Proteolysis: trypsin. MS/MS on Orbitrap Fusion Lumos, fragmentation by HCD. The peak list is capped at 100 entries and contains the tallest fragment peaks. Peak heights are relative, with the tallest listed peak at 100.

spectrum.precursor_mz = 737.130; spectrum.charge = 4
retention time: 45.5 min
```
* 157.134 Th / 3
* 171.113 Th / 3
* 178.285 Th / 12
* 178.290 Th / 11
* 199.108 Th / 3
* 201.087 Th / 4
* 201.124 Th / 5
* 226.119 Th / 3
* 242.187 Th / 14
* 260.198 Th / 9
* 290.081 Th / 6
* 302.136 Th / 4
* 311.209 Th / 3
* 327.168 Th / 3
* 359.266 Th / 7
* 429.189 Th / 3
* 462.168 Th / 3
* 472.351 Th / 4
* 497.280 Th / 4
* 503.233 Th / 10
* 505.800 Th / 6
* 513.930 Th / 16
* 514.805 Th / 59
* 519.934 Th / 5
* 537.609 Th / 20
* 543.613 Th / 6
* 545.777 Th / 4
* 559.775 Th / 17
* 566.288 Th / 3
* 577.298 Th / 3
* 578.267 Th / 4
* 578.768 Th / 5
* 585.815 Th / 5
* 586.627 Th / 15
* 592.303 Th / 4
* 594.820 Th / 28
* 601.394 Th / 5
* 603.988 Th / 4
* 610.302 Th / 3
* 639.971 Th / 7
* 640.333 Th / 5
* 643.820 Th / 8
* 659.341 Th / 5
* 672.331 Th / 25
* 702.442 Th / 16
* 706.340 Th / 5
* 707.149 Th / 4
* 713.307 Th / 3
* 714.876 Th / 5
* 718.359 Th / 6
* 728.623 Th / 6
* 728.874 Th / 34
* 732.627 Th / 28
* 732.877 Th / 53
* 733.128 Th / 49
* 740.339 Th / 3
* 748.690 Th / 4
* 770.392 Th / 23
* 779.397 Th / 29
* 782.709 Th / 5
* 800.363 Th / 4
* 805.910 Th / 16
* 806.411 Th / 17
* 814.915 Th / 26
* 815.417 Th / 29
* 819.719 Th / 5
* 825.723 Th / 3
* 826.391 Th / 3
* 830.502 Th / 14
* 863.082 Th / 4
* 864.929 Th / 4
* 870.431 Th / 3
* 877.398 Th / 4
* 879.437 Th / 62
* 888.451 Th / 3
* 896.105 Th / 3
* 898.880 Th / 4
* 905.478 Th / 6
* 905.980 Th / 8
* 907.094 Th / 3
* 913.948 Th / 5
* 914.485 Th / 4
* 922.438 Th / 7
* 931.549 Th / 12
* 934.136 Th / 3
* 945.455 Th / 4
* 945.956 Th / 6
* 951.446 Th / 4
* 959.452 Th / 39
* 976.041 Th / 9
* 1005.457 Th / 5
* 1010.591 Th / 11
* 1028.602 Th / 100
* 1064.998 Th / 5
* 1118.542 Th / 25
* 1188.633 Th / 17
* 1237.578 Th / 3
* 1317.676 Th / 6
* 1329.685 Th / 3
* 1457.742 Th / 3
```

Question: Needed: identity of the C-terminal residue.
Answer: K (lysine).

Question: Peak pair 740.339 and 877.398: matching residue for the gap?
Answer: The gap amounts to 137.059; the matching residue is histidine (H) at residue mass 137.059.

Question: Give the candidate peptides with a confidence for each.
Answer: GFSHPVDHQLPAGITAEC(cam)PTQTEIVLK
Match confidence: 99%
Not ruled out: none found

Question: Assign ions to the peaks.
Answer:
1028.60	y(9)+
879.44	b(17)++
514.81	y(9)++
732.88	p-NH3++++
733.13	p-NH3++++ isotope
959.45	b(18)++
728.87	b(14)++
815.42	b(16)++ isotope
779.40	b(15)++
732.63	p-H2O++++
594.82	y(10)++
814.92	b(16)++
1118.54	b(10)+
672.33	b(13)++
770.39	b(15)-H2O++
559.78	b(10)++
1188.63	y(10)+
806.41	b(16)-H2O++ isotope
702.44	y(6)+
805.91	b(16)-H2O++
586.63	b(17)+++
242.19	y(2)-H2O+
830.50	y(7)+
931.55	y(8)+
1010.59	y(9)-H2O+
503.23	b(9)++
260.20	y(2)+
643.82	b(12)++
905.98	y(17)-H2O++ isotope
639.97	b(18)+++
359.27	y(3)+
543.61	b(16)+++
905.48	y(17)-H2O++
505.80	y(9)-H2O++
290.08	internal-EC(cam)
1317.68	y(11)+
519.93	b(15)+++
601.39	y(5)+
585.82	y(10)-H2O++
1005.46	b(9)+
659.34	y(11)++
472.35	y(4)+
863.08	b(24)+++
201.09	internal-AE
302.14	internal-TAE
877.40	b(8)+
748.69	b(21)+++
914.49	y(17)++
199.11	internal-PT
226.12	internal-PAG
896.11	b(25)+++
429.19	b(4)+
327.17	internal-PTQ
740.34	b(7)+
171.11	internal-GI
870.43	b(17)-H2O++
1237.58	b(23)++
462.17	internal-TAEC(cam)

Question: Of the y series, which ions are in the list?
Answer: y2, y3, y4, y5, y6, y7, y8, y9, y10, y11 and y17.

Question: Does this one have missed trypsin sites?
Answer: Zero missed sites.

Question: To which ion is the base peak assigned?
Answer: Peak m/z 1028.602 -> y(9)+: the last 9 residues (PTQTEIVLK), charge 1+.

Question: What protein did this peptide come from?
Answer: Large ribosomal subunit protein uL6 (rplF, P0AG57), residues 108 to 134.